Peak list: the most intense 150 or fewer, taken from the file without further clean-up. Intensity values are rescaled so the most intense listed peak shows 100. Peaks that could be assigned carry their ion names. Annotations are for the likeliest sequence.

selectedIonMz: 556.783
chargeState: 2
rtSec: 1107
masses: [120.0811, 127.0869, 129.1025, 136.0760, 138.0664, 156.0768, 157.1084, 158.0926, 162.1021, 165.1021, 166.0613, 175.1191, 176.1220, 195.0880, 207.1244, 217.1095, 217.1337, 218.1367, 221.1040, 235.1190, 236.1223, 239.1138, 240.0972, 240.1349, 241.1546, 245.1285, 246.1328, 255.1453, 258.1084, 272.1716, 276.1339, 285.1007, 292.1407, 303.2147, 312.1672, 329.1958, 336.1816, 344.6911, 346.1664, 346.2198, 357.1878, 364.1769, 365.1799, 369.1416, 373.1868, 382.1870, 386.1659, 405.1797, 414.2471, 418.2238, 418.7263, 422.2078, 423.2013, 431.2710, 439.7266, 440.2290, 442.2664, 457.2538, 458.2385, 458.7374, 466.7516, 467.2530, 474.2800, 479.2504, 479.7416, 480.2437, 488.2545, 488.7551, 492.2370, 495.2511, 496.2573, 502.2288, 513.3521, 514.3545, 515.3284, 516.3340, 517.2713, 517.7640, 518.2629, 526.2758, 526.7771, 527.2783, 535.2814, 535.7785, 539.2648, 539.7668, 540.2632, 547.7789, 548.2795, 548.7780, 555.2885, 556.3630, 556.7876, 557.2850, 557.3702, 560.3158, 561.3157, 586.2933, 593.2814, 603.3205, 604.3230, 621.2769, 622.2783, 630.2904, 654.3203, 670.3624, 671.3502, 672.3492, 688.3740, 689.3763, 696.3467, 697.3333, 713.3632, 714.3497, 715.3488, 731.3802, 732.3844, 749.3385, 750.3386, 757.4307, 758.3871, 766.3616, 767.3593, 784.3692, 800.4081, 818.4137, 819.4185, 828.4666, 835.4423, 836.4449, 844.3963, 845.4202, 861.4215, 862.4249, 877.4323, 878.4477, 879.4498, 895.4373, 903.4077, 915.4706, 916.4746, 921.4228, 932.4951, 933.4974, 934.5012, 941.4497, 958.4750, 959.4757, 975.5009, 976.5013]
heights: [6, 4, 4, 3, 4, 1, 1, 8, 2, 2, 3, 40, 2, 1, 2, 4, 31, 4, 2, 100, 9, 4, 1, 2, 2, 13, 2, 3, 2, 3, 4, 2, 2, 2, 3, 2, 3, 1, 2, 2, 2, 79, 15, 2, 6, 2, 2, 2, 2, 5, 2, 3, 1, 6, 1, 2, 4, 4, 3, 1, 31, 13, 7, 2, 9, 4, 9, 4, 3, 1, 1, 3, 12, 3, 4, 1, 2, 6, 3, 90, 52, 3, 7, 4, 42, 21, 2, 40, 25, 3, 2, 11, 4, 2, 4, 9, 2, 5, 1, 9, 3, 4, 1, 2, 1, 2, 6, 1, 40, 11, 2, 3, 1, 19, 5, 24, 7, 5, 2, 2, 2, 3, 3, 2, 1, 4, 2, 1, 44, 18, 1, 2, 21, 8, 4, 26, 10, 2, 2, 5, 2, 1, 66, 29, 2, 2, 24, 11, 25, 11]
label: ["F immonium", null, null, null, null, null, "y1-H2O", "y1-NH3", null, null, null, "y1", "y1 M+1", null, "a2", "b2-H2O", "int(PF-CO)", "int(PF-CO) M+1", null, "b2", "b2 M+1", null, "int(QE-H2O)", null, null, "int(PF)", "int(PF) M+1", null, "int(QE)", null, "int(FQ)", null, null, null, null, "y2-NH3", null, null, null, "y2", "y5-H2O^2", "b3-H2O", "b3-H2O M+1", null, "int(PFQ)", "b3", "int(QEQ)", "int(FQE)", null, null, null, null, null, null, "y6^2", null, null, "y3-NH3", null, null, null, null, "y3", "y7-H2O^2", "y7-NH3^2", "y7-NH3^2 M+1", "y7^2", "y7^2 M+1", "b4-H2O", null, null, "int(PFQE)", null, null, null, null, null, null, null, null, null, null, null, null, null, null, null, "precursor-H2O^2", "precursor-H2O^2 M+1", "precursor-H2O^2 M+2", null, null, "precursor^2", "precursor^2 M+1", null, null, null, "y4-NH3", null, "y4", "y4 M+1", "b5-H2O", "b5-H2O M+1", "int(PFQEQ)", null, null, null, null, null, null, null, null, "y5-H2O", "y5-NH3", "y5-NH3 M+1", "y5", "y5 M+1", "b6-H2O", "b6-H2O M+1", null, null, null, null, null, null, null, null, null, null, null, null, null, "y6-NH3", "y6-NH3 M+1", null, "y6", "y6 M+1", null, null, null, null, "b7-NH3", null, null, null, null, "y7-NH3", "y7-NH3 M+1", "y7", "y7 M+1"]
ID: HPFQEQK(carb)R, probability 0.90
Formula: C48H73N17O14 | Explained intensity: 50% | From protein: Nicotinate phosphoribosyltransferase (PTSG_10034, F2UPB4) | Residues: 460-467 | Observed mass: 1111.551 Da | Residues whose order the peaks leave open: none

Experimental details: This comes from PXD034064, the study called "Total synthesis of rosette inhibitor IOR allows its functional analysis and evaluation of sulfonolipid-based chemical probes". The study examines the function and protein binding partners of the bacterial sulfonolipid IOR-1A, an inhibitor of rosette formation in the choanoflagellate Salpingoeca rosetta. Synthetic photoaffinity IOR probes were applied to live cells or lysates of S. rosetta and of the bacteria Algoriphagus machipongonensis and Echinicola pacifica. After UV crosslinking, probe-bound proteins were enriched and identified by chemical proteomics. Digestion: trypsin.